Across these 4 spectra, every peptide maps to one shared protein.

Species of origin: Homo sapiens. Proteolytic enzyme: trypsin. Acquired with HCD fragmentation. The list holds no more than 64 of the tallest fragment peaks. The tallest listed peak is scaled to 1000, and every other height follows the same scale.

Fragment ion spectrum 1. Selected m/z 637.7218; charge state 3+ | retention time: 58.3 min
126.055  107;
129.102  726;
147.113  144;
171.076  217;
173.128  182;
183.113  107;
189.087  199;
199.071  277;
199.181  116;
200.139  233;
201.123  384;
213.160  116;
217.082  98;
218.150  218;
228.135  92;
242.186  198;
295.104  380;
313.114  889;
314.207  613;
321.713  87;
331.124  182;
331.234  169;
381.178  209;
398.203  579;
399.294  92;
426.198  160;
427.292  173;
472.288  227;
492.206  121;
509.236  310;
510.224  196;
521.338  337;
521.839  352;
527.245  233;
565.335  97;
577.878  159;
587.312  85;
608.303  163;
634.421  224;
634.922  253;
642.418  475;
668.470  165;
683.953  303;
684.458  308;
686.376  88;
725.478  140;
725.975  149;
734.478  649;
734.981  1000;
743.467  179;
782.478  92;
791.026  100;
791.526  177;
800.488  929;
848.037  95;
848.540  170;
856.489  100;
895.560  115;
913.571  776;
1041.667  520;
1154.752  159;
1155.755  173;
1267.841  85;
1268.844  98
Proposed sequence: ESNITVLIKLGTPTLLAK, probability 99%
Interpreted peaks: 147.113 is y1, 218.150 is y2, 331.234 is y3, 642.418 is y6, 321.713 is y6++, 743.467 is y7, 800.488 is y8, 913.571 is y9, 1041.667 is y10, 521.338 is y10++, 1154.752 is y11, 577.878 is y11++, 1267.841 is y12, 634.421 is y12++, 683.953 is y13++, 734.478 is y14++, 791.026 is y15++, 848.037 is y16++, 217.082 is b2, 331.124 is b3, 129.102 is y1-H2O, 200.139 is y2-H2O, 201.123 is y2-NH3, 314.207 is y3-NH3, 427.292 is y4-NH3, 782.478 is y8-H2O, 895.560 is y9-H2O, 725.478 is y14-H2O++, 199.071 is b2-H2O, 313.114 is b3-H2O, 426.198 is b4-H2O, 527.245 is b5-H2O, 189.087 is a2, 213.160 is internal VL, 228.135 is internal NI, 242.186 is internal IK, 521.839 is y10++ 13C, 634.922 is y12++ 13C, 684.458 is y13++ 13C, 725.975 is y14-H2O++ 13C, 734.981 is y14++ 13C, 791.526 is y15++ 13C, 848.540 is y16++ 13C, 1155.755 is y11 13C, 1268.844 is y12 13C

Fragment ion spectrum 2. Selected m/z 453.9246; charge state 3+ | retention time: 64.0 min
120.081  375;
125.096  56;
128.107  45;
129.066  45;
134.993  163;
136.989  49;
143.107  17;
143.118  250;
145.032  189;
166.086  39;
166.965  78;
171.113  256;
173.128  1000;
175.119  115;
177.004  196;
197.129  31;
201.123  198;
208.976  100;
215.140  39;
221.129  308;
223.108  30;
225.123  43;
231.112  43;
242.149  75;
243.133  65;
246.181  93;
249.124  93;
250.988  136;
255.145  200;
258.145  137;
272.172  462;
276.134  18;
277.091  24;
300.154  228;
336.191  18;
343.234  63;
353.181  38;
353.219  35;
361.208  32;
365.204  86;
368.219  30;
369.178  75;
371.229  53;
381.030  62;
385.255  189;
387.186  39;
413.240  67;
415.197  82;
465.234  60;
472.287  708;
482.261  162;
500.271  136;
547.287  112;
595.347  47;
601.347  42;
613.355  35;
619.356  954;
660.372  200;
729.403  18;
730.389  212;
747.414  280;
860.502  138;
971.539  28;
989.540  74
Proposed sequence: SIGLELQFSIPR, probability 99%
Interpreted peaks: 175.119 is y1, 272.172 is y2, 385.255 is y3, 472.287 is y4, 619.356 is y5, 747.414 is y6, 860.502 is y7, 989.540 is y8, 201.123 is b2, 258.145 is b3, 371.229 is b4, 500.271 is b5, 613.355 is b6, 255.145 is y2-NH3, 601.347 is y5-H2O, 729.403 is y6-H2O, 730.389 is y6-NH3, 365.204 is y6-H2O++, 971.539 is y8-H2O, 353.219 is b4-H2O, 482.261 is b5-H2O, 595.347 is b6-H2O, 173.128 is a2, 343.234 is a4, 143.118 is internal IG-CO, 171.113 is internal IG, 215.140 is internal LE-CO, 225.123 is internal LE-H2O, 242.149 is internal LQ, 243.133 is internal LE, 276.134 is internal QF, 300.154 is internal GLE, 413.240 is internal IGLE, 120.081 is imm F

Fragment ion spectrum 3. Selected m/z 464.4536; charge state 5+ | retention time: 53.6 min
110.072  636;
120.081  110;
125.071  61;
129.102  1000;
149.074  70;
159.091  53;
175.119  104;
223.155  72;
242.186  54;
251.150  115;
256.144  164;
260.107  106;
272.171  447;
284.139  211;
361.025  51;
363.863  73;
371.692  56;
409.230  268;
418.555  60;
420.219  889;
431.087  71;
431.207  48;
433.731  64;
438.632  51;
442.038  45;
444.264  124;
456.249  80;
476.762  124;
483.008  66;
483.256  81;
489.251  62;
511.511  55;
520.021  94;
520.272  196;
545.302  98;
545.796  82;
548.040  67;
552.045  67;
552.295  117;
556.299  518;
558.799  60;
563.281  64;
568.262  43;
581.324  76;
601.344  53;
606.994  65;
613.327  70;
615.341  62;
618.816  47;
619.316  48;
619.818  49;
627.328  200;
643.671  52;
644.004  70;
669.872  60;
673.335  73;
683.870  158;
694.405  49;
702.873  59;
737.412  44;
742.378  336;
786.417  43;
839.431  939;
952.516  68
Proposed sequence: IKMQEGVKMALHLPWFHPR, probability 99%
Interpreted peaks: 175.119 is y1, 272.171 is y2, 409.230 is y3, 556.299 is y4, 742.378 is y5, 371.692 is y5++, 839.431 is y6, 420.219 is y6++, 952.516 is y7, 476.762 is y7++, 363.863 is y8+++, 702.873 is y11++, 242.186 is b2, 786.417 is b7, 558.799 is b10++, 615.341 is b11++, 683.870 is b12++, 456.249 is b12+++, 223.155 is internal LH-CO, 251.150 is internal LH, 256.144 is internal PW-CO, 260.107 is internal MQ, 284.139 is internal PW, 431.207 is internal PWF, 444.264 is internal KMAL, 110.072 is imm H, 120.081 is imm F, 159.091 is imm W

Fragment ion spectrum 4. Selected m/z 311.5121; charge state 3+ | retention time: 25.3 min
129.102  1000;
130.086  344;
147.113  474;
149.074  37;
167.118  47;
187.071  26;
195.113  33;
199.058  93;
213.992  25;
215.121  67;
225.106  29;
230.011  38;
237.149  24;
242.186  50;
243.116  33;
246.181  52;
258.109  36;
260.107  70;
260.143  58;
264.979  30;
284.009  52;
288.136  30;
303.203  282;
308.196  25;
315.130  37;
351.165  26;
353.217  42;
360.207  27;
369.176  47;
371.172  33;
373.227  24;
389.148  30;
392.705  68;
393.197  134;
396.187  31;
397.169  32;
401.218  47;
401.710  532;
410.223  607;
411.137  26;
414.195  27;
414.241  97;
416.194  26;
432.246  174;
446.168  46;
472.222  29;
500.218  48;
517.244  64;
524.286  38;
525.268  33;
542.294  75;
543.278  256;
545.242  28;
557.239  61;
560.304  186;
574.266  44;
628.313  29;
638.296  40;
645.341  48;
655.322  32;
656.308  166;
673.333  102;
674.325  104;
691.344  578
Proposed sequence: IKMQEGVK, probability 99%
Interpreted peaks: 147.113 is y1, 246.181 is y2, 303.203 is y3, 432.246 is y4, 560.304 is y5, 691.344 is y6, 410.223 is y7++, 242.186 is b2, 373.227 is b3, 129.102 is y1-H2O, 130.086 is y1-NH3, 542.294 is y5-H2O, 543.278 is y5-NH3, 673.333 is y6-H2O, 401.218 is y7-H2O++, 401.710 is y7-NH3++, 187.071 is internal EG, 258.109 is internal QE, 260.107 is internal MQ, 260.143 is internal KM, 315.130 is internal QEG, 389.148 is internal MQE, 446.168 is internal MQEG, 517.244 is internal KMQE

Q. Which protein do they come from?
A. CUB domain-containing protein 1 (CDCP1, Q9H5V8).

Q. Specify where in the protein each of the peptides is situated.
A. ESNITVLIKLGTPTLLAK (37-54), SIGLELQFSIPR (134-145), IKMQEGVK (186-193), IKMQEGVKMALHLPWFHPR (186-204).

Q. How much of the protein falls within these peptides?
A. Residues covered: 49; residues in the protein: 836; coverage: 6%.